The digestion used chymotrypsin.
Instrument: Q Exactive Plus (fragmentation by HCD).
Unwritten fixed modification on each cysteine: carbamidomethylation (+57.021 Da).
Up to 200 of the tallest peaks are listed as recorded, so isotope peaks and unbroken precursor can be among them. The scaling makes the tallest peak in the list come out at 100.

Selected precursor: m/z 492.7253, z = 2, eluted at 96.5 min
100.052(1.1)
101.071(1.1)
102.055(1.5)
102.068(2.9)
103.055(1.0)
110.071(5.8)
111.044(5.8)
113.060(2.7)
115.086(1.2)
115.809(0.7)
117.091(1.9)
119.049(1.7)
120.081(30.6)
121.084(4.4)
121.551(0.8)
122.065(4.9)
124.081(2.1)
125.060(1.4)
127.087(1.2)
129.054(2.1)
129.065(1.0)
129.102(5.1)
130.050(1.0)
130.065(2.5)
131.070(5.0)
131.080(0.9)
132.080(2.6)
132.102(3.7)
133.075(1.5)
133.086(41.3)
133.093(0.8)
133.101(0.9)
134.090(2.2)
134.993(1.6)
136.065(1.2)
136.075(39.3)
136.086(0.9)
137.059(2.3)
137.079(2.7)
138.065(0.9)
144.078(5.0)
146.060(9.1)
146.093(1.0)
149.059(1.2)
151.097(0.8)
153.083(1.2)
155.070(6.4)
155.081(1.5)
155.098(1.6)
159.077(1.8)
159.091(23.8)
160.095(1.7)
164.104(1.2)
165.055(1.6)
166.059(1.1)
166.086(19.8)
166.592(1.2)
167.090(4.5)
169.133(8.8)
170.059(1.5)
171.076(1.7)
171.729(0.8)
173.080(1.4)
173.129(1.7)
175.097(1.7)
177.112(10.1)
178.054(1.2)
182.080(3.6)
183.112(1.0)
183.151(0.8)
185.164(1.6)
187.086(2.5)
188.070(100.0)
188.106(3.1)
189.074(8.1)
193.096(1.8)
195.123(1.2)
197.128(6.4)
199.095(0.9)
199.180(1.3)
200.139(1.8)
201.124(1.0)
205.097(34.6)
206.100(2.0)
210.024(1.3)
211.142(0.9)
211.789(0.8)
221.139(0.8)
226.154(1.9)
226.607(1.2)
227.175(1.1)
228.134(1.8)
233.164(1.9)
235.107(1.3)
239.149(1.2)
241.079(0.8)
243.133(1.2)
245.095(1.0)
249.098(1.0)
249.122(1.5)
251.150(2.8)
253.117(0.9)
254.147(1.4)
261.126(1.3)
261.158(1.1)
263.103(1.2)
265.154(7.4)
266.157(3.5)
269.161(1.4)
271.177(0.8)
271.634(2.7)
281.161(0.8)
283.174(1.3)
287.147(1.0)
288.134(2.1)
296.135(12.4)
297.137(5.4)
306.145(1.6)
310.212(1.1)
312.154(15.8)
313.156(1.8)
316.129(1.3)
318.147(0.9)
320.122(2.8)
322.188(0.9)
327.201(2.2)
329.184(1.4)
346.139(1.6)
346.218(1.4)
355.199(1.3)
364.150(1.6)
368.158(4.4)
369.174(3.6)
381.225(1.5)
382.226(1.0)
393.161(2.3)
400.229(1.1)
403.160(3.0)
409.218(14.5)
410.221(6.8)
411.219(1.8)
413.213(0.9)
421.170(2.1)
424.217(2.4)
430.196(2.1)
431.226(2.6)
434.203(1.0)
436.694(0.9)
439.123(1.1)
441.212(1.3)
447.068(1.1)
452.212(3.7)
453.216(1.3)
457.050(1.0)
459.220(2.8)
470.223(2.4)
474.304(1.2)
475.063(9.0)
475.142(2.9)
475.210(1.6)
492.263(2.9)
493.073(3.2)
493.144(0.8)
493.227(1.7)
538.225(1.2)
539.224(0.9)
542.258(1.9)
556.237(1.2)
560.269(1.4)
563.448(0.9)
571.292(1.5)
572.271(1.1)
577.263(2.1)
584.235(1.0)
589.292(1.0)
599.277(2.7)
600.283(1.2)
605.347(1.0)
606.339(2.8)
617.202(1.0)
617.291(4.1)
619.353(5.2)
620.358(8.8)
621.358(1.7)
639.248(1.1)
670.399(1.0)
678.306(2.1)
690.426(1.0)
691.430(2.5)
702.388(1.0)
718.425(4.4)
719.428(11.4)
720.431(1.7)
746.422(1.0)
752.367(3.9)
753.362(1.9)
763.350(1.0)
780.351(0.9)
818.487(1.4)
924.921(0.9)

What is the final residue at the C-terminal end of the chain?
Tryptophan [W].

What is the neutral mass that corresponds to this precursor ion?
Using (m/z − 1.00728) × 2, the mass is 983.436 Da.

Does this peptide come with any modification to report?
No, there is none to report.

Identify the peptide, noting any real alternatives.
PVDFTGYW 0.99

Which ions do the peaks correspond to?
205.097 → y1
368.158 → y2
197.128 → b2
312.154 → b3
459.220 → b4
560.269 → b5
617.291 → b6
780.351 → b7
187.086 → y1-H2O
441.212 → b4-H2O
542.258 → b5-H2O
599.277 → b6-H2O
169.133 → a2
431.226 → a4
589.292 → a6
288.134 → int FTG-H2O
306.145 → int FTG
346.139 → int DFT-H2O
364.150 → int DFT
421.170 → int DFTG
120.081 → immonium F
136.075 → immonium Y
159.091 → immonium W
121.084 → immonium F M+1
137.079 → immonium Y M+1
160.095 → immonium W M+1
206.100 → y1 M+1
313.156 → b3 M+1
600.283 → b6-H2O M+1